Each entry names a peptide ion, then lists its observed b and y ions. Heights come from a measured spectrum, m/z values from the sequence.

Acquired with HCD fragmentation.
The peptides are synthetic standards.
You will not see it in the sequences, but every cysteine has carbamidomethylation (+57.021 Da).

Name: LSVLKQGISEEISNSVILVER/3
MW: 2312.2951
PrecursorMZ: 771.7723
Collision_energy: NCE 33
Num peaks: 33
175.119 288 y1
201.123 206 b2
300.192 162 b3
304.162 188 y2
403.230 210 y3
413.276 102 b4
463.787 13 b9++
516.314 429 y4
528.308 17 b10++
541.371 34 b5
592.830 83 b11++
629.398 730 y5
669.429 91 b6
692.888 13 b13++
726.451 112 b7
728.466 385 y6
793.425 24 b15++
815.499 389 y7
839.535 154 b8
926.567 52 b9
929.541 433 y8
951.021 19 y17++
1007.563 23 y18++
1016.573 999 y9
1055.609 96 b10
1100.613 13 y20++
1129.658 202 y10
1184.652 246 b11
1258.700 66 y11
1297.736 35 b12
1384.768 14 b13
1387.743 24 y12
1474.775 48 y13

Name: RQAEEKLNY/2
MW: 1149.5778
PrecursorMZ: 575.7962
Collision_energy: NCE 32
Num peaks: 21
182.081 300 y1
243.127 6 b4++
285.167 92 b2
296.124 823 y2
307.648 9 b5++
356.204 127 b3
371.696 131 b6++
398.198 15 y6++
409.208 80 y3
428.238 934 b7++
485.247 999 b4
485.259 999 b8++
537.303 50 y4
614.289 684 b5
666.346 21 y5
742.384 608 b6
795.388 8 y6
855.468 422 b7
866.425 10 y7
969.511 22 b8
994.484 7 y8

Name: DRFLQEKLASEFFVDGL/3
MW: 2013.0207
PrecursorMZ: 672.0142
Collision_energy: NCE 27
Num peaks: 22
132.102 603 y1
189.123 715 y2
304.150 480 y3
403.219 96 y4
419.204 42 b3
515.788 35 b8++
532.288 243 b4
550.287 95 y5
551.306 104 b9++
659.344 283 b11++
660.346 320 b5
697.356 41 y6
732.878 903 b12++
789.389 306 b6
798.419 69 y14++
806.412 999 b13++
855.946 341 b14++
913.460 899 b15++
917.484 75 b7
941.970 243 b16++
1030.568 93 b8
1101.605 69 b9

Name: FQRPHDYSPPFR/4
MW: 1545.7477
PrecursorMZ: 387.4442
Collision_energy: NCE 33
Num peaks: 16
175.119 481 y1
210.124 19 y3++
258.650 58 y4++
261.130 12 b6+++
276.134 67 b2
302.166 21 y5++
322.187 379 y2
333.677 129 b5++
391.191 801 b6++
419.240 999 y3
432.235 110 b3
441.211 18 y7++
472.722 184 b7++
529.288 18 b4
666.347 108 b5
781.374 161 b6

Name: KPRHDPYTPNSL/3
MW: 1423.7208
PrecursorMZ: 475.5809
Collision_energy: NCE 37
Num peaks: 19
110.071 34 Imm-H
132.102 554 y1
219.134 445 y2
226.155 17 b2
260.161 15 b4++
317.675 320 b5++
366.201 141 b6++
382.256 60 b3
447.733 443 b7++
498.257 916 b8++
519.315 85 b4
546.783 85 b9++
600.294 26 y10++
603.804 83 b10++
634.342 999 b5
647.320 26 b11++
731.395 85 b6
894.458 172 b7
995.506 155 b8